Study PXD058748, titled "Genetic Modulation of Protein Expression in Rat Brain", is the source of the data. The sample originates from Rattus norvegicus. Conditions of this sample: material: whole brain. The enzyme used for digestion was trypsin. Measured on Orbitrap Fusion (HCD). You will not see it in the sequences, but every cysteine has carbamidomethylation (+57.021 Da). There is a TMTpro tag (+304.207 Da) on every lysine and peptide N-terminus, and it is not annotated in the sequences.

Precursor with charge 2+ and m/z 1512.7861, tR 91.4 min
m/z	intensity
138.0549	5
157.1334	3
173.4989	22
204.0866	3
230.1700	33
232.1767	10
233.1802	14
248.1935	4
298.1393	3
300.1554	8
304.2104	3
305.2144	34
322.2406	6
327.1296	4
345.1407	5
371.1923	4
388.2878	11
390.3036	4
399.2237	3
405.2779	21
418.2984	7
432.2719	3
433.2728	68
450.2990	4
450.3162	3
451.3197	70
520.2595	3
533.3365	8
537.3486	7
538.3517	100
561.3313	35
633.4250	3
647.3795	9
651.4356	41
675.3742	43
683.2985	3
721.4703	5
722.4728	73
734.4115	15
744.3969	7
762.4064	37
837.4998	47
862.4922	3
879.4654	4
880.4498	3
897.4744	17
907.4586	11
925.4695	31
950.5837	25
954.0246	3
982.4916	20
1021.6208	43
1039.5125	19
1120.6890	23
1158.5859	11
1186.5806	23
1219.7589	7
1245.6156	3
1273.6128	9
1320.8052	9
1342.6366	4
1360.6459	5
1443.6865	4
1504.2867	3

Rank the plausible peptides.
{"QQNSYGGFSSTQDTVVALDALSK": "99%"}

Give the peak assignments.
451.32 y1; 538.35 y2; 651.44 y3; 722.47 y4; 837.50 y5; 950.58 y6; 1021.62 y7; 1120.69 y8; 1219.76 y9; 1320.81 y10; 433.27 b1; 561.33 b2; 675.37 b3; 762.41 b4; 925.47 b5; 982.49 b6; 1039.51 b7; 1186.58 b8; 1273.61 b9; 1360.65 b10; 633.43 y3-18; 744.40 b4-18; 907.46 b5-18; 1342.64 b10-18; 1443.69 b11-18; 405.28 a1; 533.34 a2; 647.38 a3; 734.41 a4; 897.47 a5; 1158.59 a8; 1245.62 a9; 1504.29 p-17(2+); 300.16 int ALD; 327.13 int TQD-18; 345.14 int TQD; 371.19 int ALDA; 399.22 int VALD; 305.21 cleaved tag

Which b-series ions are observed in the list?
b1, b2, b3, b4, b5, b6, b7, b8, b9 and b10.

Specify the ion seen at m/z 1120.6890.
m/z 1120.6890 is due to y8, that is, the last 8 residues (VALDALSK), charge 1+.

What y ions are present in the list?
y1, y2, y3, y4, y5, y6, y7, y8, y9 and y10.